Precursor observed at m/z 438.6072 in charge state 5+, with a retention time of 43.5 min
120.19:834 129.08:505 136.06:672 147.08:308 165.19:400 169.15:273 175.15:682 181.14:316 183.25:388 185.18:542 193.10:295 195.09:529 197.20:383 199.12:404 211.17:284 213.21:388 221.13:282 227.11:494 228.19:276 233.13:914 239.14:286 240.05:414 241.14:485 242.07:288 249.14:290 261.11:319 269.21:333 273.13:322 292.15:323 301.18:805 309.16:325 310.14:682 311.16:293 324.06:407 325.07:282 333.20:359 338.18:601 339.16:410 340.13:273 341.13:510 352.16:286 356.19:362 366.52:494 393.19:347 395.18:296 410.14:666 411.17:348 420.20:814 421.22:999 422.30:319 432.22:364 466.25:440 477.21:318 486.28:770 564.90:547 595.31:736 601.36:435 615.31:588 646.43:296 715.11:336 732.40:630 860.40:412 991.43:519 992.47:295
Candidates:
#1 LFQQIMHYHMQHEQYR 99%
Molecular formula: C98H141N29O25S2 | Calculated monoisotopic mass: 2188.0095 Da | Mass error: -4.5 ppm | Explained intensity: 30% | Bond coverage: 11 of 15 | From protein: Vacuolar protein sorting-associated protein 11 homolog (VPS11, Q9H270) | Order taken from the database: L1-F2, Q3-M6
Ions assigned: 233.13 a2, 120.19 imm F, 595.31 y4, 175.15 y1, 136.06 imm Y, 732.40 y5, 338.18 y2, 564.90 y8^2, 991.43 y7, 466.25 y3, 860.40 y6, 715.11 y10^2, 261.11 b2, 477.21 y10^3, 646.43 y9^2, 992.47 y7 M+1

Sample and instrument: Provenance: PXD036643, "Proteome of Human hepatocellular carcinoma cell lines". The sample material stems from Homo sapiens. Sample conditions: run type: fraction series; strain: HCCLM3; material: cultured cells; health: hepatocellular carcinoma; medium: DMEM with 10% fetal bovine serum; extract: whole-cell lysate tryptic peptides, high-pH reversed-phase fractionated; fraction: 1. Proteins were digested with trypsin. Run on Q Exactive HF, fragmented with HCD. Expect fragment mass errors of up to 0.5 m/z.